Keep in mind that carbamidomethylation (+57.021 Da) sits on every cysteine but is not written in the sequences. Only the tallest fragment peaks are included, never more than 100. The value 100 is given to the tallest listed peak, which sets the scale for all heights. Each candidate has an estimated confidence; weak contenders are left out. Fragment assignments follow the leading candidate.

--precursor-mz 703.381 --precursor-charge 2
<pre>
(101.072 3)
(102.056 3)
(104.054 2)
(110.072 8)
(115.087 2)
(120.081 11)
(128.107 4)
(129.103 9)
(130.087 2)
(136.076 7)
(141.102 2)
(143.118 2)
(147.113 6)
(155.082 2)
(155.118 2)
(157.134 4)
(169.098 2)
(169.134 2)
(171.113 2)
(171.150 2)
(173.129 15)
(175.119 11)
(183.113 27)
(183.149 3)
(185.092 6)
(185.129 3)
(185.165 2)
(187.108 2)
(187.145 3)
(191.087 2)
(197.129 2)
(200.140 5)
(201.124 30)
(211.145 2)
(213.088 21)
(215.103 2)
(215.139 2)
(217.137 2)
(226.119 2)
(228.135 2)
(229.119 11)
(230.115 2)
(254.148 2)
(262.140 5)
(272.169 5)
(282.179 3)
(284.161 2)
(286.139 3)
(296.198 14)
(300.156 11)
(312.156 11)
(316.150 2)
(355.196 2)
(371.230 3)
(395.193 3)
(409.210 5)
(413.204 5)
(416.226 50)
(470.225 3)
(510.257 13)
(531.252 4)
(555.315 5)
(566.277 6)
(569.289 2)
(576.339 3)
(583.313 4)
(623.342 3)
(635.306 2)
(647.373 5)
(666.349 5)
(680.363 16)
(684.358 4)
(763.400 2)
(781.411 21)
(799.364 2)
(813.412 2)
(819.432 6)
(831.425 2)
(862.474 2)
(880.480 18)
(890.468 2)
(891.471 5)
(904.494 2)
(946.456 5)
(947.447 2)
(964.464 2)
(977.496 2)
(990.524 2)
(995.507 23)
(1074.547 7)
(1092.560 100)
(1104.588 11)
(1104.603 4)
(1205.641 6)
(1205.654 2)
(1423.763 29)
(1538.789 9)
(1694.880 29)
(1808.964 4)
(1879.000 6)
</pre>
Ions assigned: imm. F 120.081; y1-H2O 129.103; y1-NH3 130.087; internal-GL-CO 143.118; y1 147.113; internal-GL 171.113; a2 173.129; b2-H2O 183.113; internal-IP-CO 183.149; internal-PD-CO 185.092; internal-DV-CO 187.108; internal-TI-CO 187.145; internal-TI-H2O 197.129; b2 201.124; internal-IP 211.145; internal-PD 213.088; internal-DV 215.103; internal-TI 215.139; y2 262.140; b3-H2O 296.198; internal-PDV 312.156; internal-DVT 316.150; internal-VTGL 371.230; y3 409.210; internal-PDVT 413.204; internal-PDVTG 470.225; y4 510.257; internal-PDVTGL 583.313; y5 623.342; y6 680.363; y7-H2O 763.400; y7 781.411; y8-H2O 862.474; y8 880.480; y9-H2O 977.496; y9 995.507; y10-H2O 1074.547; y10 1092.560; y11 1205.641
Peptide call: VTIPDVTGLTFDK
ID confidence: almost certain, 99%
Modifications: none | Theoretical neutral mass: 1404.7500 Da | Explained intensity: 56% | Measured neutral mass: 1404.747 Da

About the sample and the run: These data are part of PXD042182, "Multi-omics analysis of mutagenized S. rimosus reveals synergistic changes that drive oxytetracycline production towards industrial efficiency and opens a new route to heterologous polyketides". The sample was prepared from Streptomyces rimosus subsp. rimosus. Sample details: material: cells. Protease for the digest: trypsin. Source instrument: Q Exactive HF. Fragments with a clear isotope pattern were recalculated as singly charged ions.